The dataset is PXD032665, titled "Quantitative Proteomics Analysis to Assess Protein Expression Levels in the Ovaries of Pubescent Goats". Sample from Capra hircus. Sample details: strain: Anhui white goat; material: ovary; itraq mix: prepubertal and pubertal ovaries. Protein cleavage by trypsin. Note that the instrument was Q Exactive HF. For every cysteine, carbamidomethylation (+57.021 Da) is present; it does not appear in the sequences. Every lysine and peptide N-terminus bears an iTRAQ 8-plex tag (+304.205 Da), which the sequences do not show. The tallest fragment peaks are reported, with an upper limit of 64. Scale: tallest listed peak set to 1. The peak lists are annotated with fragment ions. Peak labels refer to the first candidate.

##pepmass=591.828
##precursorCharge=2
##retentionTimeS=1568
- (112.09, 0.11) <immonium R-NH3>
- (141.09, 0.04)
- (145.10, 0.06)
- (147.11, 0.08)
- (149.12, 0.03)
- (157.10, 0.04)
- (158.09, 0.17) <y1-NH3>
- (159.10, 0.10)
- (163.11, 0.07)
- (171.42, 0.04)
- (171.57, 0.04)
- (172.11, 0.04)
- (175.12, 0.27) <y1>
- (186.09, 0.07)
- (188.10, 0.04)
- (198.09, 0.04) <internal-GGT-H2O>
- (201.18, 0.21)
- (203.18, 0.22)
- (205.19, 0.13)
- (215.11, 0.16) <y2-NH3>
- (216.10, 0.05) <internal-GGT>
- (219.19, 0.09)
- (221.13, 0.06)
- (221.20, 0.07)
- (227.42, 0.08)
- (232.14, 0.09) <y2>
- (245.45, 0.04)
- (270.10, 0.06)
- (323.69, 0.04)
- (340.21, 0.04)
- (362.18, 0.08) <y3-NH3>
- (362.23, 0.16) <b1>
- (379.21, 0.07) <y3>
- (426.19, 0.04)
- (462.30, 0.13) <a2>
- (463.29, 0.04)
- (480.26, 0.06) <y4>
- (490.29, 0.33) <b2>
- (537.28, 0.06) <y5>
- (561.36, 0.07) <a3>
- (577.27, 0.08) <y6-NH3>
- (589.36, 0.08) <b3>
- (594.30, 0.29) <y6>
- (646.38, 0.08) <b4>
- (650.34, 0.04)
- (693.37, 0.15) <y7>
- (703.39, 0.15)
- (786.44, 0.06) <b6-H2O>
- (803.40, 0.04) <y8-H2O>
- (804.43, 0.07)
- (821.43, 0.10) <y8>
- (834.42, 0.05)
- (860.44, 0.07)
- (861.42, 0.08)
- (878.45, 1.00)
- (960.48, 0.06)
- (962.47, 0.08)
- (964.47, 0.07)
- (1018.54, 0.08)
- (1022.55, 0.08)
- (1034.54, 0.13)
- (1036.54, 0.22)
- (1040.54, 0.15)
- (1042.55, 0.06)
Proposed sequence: GQVGGTFGR
Estimated confidence: 0.99
Backbone bonds with an ion: 8 of 8 | Neutral mass: 1181.641 Da